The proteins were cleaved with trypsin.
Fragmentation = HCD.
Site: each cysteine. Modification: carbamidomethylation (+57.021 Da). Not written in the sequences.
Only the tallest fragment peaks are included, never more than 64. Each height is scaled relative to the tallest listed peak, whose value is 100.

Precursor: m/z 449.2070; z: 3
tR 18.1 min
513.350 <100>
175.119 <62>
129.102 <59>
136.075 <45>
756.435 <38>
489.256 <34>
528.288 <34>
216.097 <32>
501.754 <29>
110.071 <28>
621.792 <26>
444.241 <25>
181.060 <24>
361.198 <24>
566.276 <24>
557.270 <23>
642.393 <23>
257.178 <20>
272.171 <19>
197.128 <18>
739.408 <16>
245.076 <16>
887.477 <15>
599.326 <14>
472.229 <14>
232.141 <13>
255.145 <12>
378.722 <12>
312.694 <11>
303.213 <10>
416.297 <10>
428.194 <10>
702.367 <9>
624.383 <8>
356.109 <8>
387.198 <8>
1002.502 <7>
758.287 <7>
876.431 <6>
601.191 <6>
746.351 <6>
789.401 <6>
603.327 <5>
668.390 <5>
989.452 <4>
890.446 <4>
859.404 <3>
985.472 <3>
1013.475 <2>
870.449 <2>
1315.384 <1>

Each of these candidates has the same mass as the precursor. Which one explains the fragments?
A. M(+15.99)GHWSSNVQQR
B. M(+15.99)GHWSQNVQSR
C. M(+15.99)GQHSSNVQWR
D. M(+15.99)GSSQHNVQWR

Option: C; peptide: M(+15.99)GQHSSNVQWR.

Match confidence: secure, 99%
Marked peaks:
110.071,H immonium
175.119,y1
361.198,y2
472.229,y3-NH3
489.256,y3
702.367,y5
758.287,b7
789.401,y6
859.404,y7-NH3
876.431,y7